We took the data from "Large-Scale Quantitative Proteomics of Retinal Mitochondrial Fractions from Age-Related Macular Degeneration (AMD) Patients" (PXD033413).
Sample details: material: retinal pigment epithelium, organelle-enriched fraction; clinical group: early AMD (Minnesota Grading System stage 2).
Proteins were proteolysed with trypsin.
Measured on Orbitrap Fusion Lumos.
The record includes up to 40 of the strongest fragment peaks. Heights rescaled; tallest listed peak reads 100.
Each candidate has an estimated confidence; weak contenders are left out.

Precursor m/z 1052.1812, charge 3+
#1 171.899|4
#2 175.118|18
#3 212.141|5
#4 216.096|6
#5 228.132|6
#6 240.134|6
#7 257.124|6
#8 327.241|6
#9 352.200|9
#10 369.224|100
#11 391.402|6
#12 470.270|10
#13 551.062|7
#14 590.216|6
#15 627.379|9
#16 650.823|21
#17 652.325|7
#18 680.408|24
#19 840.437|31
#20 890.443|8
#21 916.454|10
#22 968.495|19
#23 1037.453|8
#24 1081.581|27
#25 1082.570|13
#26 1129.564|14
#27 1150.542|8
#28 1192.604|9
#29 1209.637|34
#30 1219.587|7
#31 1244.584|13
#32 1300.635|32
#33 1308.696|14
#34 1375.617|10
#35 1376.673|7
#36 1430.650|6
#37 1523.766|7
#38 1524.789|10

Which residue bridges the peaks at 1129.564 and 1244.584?
A gap of 115.020 fits aspartate (D), residue mass 115.027.

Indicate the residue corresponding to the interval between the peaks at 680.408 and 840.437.
The gap amounts to 160.029; the matching residue is cysteine (C) with carbamidomethylation at residue mass 160.031.

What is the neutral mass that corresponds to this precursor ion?
It comes to 3153.522 Da, via (m/z − 1.00728) × 3.

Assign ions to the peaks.
175.118,y1
369.224,y3
470.270,y4
680.408,y6
840.437,y7
968.495,y8
1081.581,y9
1209.637,y10
1308.696,y11
327.241,b3
627.379,b6
916.454,b8
1129.564,b11
1244.584,b12
352.200,y3-NH3
1192.604,y10-NH3
216.096,internal QS
228.132,internal QV
257.124,internal QQ

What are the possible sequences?
KVVSNVC(cam)EGGVDMQQSQVQLQC(cam)PLTPPR (secure)